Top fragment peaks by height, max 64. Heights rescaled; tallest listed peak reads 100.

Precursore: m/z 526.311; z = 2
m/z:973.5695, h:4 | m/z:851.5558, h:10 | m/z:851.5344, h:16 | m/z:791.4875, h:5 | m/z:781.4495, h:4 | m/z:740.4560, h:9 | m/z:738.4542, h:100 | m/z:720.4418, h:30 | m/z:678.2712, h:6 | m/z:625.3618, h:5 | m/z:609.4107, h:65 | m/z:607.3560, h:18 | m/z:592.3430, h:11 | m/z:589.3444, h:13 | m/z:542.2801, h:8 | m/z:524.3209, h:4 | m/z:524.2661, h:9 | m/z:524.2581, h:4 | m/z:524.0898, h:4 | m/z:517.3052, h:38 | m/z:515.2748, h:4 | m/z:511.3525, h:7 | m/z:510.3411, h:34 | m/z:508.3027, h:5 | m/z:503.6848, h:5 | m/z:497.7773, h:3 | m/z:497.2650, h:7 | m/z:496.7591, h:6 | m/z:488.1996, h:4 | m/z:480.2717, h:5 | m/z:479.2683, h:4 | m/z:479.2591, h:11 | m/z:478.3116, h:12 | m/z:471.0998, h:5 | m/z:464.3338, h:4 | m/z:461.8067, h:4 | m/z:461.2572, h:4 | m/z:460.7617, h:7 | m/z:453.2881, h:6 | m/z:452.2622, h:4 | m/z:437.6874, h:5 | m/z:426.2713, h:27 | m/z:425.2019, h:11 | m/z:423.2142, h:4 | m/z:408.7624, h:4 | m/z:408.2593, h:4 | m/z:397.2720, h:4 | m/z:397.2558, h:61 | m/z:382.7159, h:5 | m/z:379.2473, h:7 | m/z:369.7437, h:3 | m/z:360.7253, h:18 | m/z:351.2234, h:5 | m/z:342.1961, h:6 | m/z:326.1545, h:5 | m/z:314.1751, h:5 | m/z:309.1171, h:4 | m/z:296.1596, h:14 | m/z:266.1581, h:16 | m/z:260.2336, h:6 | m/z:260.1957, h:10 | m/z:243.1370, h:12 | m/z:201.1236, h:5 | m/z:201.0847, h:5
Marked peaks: b2+ (201.08), y2+ (260.20), b3-H2O+ (296.16), b3+ (314.18), y6-H2O++ (360.73), y3-H2O+ (379.25), y3+ (397.26), b4-H2O+ (425.20), y7++ (426.27), b8++ (460.76), VIHK internal (478.31), EVIH internal (479.26), y4+ (510.34), precursor-H2O++ (517.31), b5-H2O+ (524.27), b5+ (542.28), y5+ (609.41), y6-H2O+ (720.44), y6+ (738.45), y7+ (851.53)
ID: EAIEVIHKL (prob. 0.99)
Monoisotopic mass: 1050.6073 Da
Explained intensity: 65%
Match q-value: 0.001
Protein's organism: Mus musculus
Residues whose order the peaks leave open: E1-A2

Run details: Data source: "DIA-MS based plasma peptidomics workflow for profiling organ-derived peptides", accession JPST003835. The sample was prepared from Mus musculus. The sample: material: plasma; extract: endogenous peptide extract. Digestion enzyme: none used. Spectrometer: timsTOF HT.